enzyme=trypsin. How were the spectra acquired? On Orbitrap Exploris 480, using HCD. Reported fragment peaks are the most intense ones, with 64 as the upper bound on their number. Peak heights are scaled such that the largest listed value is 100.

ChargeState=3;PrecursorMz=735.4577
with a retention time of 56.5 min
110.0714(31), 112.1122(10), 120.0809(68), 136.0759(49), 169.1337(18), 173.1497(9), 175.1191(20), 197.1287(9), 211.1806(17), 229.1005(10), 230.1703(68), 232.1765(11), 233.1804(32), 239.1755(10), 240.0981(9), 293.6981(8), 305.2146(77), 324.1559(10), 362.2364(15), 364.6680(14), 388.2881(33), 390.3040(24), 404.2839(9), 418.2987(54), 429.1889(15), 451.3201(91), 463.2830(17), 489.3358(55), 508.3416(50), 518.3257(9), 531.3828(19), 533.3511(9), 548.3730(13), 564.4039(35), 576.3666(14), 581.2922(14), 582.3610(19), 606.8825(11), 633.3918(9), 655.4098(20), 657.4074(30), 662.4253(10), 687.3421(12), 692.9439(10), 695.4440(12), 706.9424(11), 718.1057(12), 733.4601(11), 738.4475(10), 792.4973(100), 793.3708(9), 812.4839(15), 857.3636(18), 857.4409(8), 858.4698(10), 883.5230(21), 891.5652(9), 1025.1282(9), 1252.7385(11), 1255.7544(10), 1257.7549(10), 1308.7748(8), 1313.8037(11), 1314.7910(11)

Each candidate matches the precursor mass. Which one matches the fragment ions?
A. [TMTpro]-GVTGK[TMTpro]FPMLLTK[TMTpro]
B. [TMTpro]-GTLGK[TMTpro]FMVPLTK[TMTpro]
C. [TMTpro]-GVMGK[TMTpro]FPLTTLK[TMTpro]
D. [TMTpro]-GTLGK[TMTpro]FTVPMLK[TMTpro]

Candidate D, [TMTpro]-GTLGK[TMTpro]FTVPMLK[TMTpro].

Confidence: 0.99
Peak identities: Imm-F 120.0809, tag ion 305.2146, b1 362.2364, y1 451.3201, b2 463.2830, b5^2+ 533.3511, a3 548.3730, y2 564.4039, b3 576.3666, b6^2+ 606.8825, b4 633.3918, b7^2+ 657.4074, y3 695.4440, b8^2+ 706.9424, internal-GK[TMTpro]FT 738.4475, y4 792.4973, y5 891.5652, b7 1313.8037